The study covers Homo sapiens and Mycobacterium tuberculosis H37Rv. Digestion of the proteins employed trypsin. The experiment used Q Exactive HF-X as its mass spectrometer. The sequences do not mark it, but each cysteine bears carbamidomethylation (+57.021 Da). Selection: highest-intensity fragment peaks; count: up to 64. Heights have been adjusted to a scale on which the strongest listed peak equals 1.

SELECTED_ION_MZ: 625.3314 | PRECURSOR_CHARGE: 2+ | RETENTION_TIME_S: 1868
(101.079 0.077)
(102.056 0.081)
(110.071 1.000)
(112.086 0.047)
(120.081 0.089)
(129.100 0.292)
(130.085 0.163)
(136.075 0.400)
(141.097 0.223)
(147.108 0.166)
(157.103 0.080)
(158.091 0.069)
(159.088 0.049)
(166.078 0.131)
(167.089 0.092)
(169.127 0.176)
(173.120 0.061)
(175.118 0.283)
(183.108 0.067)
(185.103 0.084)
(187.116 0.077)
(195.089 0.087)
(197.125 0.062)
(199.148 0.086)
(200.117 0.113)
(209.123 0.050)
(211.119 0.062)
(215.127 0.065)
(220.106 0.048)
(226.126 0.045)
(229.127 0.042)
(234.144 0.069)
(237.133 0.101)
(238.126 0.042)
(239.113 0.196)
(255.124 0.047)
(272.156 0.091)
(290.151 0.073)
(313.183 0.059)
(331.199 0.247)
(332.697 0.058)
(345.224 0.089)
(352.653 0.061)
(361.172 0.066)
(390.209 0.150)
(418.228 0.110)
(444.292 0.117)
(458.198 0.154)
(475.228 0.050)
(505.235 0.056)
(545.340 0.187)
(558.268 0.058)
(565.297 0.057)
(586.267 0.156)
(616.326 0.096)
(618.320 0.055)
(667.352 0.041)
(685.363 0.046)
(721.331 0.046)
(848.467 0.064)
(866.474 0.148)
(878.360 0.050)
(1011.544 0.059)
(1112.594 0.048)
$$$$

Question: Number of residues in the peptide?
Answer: A total of 11 residues.

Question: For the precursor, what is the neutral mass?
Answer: From (m/z − 1.00728) × 2 we get 1248.648 Da.

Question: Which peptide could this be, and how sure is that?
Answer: HTAYLVFSPSK
How sure: 0.99

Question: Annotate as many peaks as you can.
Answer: 110.071: imm. H; 120.081: imm. F; 130.085: y1-NH3; 136.075: imm. Y; 211.119: a2; 234.144: y2; 239.113: b2; 313.183: y3-H2O; 331.199: y3; 418.228: y4; 565.297: y5; 616.326: precursor-H2O^2+; 667.352: b6-H2O; 685.363: b6; 1011.544: y9; 1112.594: y10